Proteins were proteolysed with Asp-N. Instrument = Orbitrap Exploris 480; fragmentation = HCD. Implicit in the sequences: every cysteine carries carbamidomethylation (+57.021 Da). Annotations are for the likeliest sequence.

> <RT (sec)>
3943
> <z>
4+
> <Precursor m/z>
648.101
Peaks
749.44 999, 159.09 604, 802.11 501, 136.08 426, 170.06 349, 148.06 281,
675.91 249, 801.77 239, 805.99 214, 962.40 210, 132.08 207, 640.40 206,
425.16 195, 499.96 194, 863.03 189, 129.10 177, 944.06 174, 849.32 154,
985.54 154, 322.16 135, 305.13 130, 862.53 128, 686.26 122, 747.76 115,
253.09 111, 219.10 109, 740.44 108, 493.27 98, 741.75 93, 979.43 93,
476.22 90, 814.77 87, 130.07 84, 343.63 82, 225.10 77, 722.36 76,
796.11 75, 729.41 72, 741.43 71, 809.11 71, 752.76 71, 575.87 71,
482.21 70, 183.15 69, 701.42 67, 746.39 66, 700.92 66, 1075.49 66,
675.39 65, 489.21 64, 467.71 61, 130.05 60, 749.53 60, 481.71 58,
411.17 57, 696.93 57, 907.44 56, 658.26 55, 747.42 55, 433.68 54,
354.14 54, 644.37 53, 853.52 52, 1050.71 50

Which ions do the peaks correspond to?
- 148.06: y_1 +E
- 219.10: y_2 +A
- 644.37: y_12++
- 700.92: y_13++ +L
- 749.44: y_14++ +P
- 499.96: y_14+++
- 805.99: y_15++ +L
- 862.53: y_16++ +L
- 944.06: y_17++ +Y
- 675.39: y_18+++ +H
- 747.42: y_20+++ +ES
- 801.77: y_21+++ +Y
- 433.68: b_6++
- 979.43: b_7 +L
- 130.05: y_1-H2O
- 740.44: y_14-H2O++
- 853.52: y_16-H2O++
- 322.16: a_2
- 225.10: internal SH
- 354.14: internal ESH
- 136.08: Imm-Y
- 159.09: Imm-W
- 701.42: y_13++ iso1
- 747.76: y_20+++ iso1
- 802.11: y_21+++ iso1
- 863.03: y_16++ iso1

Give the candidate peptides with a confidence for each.
WYESHYLLPLGRKKGAKLTEAE 0.99

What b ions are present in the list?
b6 and b7.